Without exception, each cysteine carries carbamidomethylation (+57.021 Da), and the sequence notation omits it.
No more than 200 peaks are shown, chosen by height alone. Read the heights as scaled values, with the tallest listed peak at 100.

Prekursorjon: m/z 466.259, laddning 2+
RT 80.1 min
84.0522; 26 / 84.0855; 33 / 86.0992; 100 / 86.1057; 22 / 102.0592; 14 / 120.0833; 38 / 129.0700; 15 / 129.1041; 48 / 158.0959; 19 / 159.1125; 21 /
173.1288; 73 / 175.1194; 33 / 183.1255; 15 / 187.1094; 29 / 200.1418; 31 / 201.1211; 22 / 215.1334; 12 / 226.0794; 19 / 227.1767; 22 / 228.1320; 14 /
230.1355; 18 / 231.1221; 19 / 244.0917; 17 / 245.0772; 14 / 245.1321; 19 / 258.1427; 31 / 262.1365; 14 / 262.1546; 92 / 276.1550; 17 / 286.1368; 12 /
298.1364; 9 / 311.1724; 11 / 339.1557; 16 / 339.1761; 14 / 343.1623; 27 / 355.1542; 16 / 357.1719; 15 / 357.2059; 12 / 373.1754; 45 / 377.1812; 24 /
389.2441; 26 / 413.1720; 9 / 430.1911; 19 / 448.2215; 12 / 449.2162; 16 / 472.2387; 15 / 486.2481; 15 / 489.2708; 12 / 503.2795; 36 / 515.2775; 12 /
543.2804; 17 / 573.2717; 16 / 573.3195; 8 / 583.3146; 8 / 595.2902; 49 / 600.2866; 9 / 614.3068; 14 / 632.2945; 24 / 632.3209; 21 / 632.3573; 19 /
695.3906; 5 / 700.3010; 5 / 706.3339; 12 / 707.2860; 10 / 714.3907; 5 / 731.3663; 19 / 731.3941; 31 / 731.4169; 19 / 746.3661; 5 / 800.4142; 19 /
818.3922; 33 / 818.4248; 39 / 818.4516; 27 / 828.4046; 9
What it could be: {"LSVENLEK": "99%"}
PTMs: none
Chemical formula: C40H70N10O15
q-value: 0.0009
Measured neutral mass: 930.503 Da
Stretches of unproven order: E7-K8
Assigned peaks:
ion	m/z
y2	276.16
y3	389.24
y4	503.28
y5	632.32
y6	731.39
y7	818.42
b2	201.12
b5	543.28
y2-H2O	258.14
y4-NH3	486.25
y5-H2O	614.31
y7-H2O	800.41
a2	173.13
internal VEN	343.16
internal SVEN	430.19
immonium L/I	86.10

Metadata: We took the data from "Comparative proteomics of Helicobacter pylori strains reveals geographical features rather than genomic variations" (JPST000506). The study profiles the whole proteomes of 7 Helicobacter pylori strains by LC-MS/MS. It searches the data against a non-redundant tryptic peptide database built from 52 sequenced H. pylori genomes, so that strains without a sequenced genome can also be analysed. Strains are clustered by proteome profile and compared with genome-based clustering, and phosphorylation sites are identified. Sample conditions: organism: Helicobacter pylori. Proteolysis: trypsin.